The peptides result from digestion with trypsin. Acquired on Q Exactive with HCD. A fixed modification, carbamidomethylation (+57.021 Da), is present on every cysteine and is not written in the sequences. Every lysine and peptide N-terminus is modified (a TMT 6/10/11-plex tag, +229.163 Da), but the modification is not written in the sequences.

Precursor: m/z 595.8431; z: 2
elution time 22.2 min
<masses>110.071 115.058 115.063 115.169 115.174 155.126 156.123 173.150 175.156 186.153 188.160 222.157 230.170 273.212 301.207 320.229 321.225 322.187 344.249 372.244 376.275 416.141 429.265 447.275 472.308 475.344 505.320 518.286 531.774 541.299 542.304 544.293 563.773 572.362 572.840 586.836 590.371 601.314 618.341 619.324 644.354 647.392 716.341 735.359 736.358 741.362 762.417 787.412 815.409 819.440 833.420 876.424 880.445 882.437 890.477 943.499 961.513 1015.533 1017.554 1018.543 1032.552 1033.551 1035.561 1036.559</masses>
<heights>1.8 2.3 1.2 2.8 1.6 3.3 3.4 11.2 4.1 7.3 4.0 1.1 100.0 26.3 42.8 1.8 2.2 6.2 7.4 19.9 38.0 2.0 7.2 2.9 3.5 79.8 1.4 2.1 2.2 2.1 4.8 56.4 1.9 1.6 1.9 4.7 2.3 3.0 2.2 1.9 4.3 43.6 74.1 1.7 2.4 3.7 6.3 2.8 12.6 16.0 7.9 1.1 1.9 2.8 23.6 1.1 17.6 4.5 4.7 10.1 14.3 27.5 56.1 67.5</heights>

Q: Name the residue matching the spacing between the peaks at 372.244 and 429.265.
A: The spacing comes out at 57.021. That corresponds to glycine (G), residue mass 57.021.

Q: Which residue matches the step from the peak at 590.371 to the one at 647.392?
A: The step is 57.021; glycine (G) has residue mass 57.021 and matches it.

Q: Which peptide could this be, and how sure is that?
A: AAGDGDVK (near certain, 99%)

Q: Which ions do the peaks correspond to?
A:
230.170: tag ion
475.344: y2
716.341: b6
544.293: b4
647.392: y4
301.207: b1
376.275: y1
273.212: a1
890.477: y7
372.244: b2
819.440: y6
815.409: b7
344.249: a2
429.265: b3
762.417: y5
586.836: p-H2O^2
601.314: b5
787.412: a7
590.371: y3
572.362: y3-H2O

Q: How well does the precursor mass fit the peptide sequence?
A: Using the theoretical m/z of 595.8427, one obtains an error of +0.7 ppm.

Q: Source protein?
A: Membrane-associated progesterone receptor component 2 (Pgrmc2, Q5XIU9), residues 2 to 9.

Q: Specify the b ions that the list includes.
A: b1, b2, b3, b4, b5, b6 and b7.

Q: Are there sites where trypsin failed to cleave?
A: None were missed.